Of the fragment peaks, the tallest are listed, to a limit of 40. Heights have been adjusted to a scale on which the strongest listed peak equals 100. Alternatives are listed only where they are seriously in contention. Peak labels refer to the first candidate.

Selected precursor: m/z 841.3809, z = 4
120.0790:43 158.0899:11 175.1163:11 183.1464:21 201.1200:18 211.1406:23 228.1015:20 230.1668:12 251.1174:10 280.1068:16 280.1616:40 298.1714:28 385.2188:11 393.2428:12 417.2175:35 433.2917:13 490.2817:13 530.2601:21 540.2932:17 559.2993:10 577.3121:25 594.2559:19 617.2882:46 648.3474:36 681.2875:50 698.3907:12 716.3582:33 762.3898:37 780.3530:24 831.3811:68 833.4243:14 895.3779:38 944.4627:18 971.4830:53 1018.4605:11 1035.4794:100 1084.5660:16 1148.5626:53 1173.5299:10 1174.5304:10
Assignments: imm F (120.08), y_1-NH3 (158.09), y_1 (175.12), int. LP-CO (183.15), int. LS (201.12), int. LP (211.14), tag ion (230.17), int. PLS-H2O (280.16), int. PLS (298.17), b_2 (490.28), y_5-CH4SO (530.26), int. PLSIE (540.29), b_3-H2O (559.30), b_3 (577.31), y_5 (594.26), y_6-CH4SO (617.29), b_4 (648.35), y_6 (681.29), b_5-CH4SO (698.39), y_7-CH4SO (716.36), b_5 (762.39), y_7 (780.35), y_8-CH4SO (831.38), b_6 (833.42), y_8 (895.38), y_9-CH4SO (944.46), b_8-CH4SO (971.48), b_8-NH3 (1018.46), b_8 (1035.48), b_9-CH4SO (1084.57), b_9 (1148.56), y_11-CH4SO (1173.53), y_11-CH4SO M+1 (1174.53)
Leading candidate: [TMT6plex]-LM[Oxidation]SANASDLPLSIEC[Carbamidomethyl]FMNDIDVSGTM[Oxidation]NR
Posterior probability: 90%
Runners-up: nothing close
Mods: a TMT 6/10/11-plex tag on the N-terminus, oxidation on M2, carbamidomethylation on C15 and oxidation on M26; Formula: C136[13C]4H229N36[15N]O50S4; Calculated monoisotopic mass: 3361.5501 Da; Mass error: -16.5 ppm; Intensity explained: 89%; Bonds covered: 12 of 27; Source protein: Heat shock 70 kDa protein 4 (Hspa4, Q61316); Residues: 276-303; Organism: Mus musculus; Residues the ladder does not order: L1-M2, S7-D8, P10-I20, G24-N27

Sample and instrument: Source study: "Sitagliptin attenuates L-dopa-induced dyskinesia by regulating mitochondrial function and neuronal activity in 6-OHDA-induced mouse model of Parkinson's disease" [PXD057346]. Source organism: Mus musculus. Experimental condition: run type: fraction series; material: striatum; mixed conditions: vehicle + L-dopa and sitagliptin + L-dopa; fraction: fraction 09. Cleavage enzyme: trypsin. Mass spectrometer Orbitrap Exploris 240, fragmentation HCD.